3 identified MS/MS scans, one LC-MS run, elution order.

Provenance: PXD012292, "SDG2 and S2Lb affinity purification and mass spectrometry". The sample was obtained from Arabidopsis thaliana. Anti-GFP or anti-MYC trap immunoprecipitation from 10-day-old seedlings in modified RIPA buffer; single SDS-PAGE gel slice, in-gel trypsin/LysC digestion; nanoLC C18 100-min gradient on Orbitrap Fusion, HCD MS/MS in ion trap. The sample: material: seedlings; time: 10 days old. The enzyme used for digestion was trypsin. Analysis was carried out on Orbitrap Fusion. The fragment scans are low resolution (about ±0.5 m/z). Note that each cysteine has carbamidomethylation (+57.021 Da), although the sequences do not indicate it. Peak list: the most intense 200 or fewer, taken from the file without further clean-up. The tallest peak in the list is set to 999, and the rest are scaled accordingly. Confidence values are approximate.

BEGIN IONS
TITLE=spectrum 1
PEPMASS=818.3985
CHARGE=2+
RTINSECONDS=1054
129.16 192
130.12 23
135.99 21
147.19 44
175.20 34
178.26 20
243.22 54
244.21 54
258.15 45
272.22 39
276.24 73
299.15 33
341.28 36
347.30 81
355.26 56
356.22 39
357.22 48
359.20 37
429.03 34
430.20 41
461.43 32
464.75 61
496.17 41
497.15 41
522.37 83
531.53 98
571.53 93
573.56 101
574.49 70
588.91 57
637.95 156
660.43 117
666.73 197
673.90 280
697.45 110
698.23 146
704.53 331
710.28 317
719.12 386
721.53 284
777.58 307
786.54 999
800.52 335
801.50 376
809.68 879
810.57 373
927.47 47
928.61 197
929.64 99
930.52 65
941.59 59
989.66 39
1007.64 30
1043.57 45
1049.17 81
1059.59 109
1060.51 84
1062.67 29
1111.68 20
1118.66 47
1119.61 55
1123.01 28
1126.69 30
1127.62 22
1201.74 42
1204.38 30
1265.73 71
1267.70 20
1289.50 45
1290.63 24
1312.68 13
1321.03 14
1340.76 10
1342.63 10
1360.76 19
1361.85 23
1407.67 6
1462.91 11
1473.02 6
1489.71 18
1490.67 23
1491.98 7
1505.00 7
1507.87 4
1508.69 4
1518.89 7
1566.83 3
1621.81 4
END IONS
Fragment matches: 809.68 parent-H2O++, 129.16 y1-H2O, 697.45 y11++, 347.30 y3, 276.24 y2, 1265.73 y10, 243.22 b2, 1118.66 y9, 1289.50 b10, 258.15 y2-H2O, 147.19 y1, 989.66 y8, 1290.63 b10 M+1, 1342.63 b11-H2O
Peptide: ELKM[Oxidation]EDERIEAEK 0.90
Order not fixed by the main ion series: E1-L2, D6-E10

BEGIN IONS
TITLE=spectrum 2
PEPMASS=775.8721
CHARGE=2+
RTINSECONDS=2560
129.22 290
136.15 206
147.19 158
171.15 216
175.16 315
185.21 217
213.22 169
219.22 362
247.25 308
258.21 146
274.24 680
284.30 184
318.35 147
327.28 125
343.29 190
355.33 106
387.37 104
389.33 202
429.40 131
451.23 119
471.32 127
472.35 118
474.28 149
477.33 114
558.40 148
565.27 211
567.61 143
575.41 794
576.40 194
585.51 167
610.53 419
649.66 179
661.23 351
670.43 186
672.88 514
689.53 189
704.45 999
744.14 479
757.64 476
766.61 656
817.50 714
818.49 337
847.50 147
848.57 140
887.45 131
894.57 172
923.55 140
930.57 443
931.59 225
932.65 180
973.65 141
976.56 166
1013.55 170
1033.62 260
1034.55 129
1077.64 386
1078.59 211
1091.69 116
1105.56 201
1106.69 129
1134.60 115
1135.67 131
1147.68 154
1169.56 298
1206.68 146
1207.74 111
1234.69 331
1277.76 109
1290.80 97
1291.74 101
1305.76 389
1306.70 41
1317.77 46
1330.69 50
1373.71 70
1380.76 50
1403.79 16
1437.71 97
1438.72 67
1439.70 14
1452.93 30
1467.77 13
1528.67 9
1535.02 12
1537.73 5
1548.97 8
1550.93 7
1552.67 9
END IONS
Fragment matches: 704.45 y6, 575.41 y5, 817.50 y7, 274.24 y2, 766.61 parent-H2O++, 930.57 y8, 1077.64 y9, 818.49 y7 M+1, 175.16 y1, 1033.62 b10, 931.59 y8 M+1, 171.15 b2, 1078.59 y9 M+1, 389.33 y3, 576.40 y5 M+1, 976.56 b9, 474.28 b5, 558.40 y5-NH3, 847.50 b8, 258.21 b3, 1206.68 y10, 1034.55 b10 M+1, 327.28 b4-H2O, 1134.60 a11, 1207.74 y10 M+1, 1277.76 b12, 1437.71 y13, 1438.72 y13 M+1, 1380.76 y12
Peptide: IGSSEM[Oxidation]LIEGEDVR 0.99
Order not fixed by the main ion series: none

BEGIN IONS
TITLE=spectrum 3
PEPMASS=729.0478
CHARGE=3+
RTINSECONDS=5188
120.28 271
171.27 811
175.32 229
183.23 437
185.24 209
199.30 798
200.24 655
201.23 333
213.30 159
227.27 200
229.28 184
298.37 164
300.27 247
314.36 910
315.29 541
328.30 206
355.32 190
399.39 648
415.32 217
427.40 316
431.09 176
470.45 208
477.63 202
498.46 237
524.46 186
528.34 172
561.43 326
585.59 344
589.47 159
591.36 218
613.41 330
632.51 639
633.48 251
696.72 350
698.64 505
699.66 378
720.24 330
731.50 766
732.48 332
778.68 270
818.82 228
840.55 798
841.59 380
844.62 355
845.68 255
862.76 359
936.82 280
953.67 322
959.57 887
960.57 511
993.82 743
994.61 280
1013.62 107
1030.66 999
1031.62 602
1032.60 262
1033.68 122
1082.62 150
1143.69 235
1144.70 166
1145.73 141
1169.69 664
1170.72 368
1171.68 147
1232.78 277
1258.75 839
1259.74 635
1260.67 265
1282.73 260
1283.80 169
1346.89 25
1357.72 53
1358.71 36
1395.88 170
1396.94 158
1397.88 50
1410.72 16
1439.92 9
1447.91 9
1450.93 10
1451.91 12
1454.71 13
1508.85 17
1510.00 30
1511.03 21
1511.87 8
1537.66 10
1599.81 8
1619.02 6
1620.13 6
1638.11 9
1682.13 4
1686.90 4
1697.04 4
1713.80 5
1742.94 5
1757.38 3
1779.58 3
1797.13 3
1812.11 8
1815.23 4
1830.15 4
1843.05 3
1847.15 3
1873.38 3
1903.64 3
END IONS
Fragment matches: 840.55 y8, 993.82 y18++, 1169.69 y11, 698.64 y13++, 183.23 b2-NH3, 841.59 y8 M+1, 1170.72 y11 M+1, 862.76 y16++, 585.59 y11++, 953.67 y9, 1232.78 b11, 120.28 immonium F, 1282.73 y12, 175.32 y1, 477.63 y9++, 524.46 y4, 1395.88 y13, 1283.80 y12 M+1, 1396.94 y13 M+1, 1082.62 y10
Peptide: AQDFSQILISEIGSGDHLVR 0.99
Order not fixed by the main ion series: A1-Q2, D3-F4, S5-I7, G13-D16, H17-V19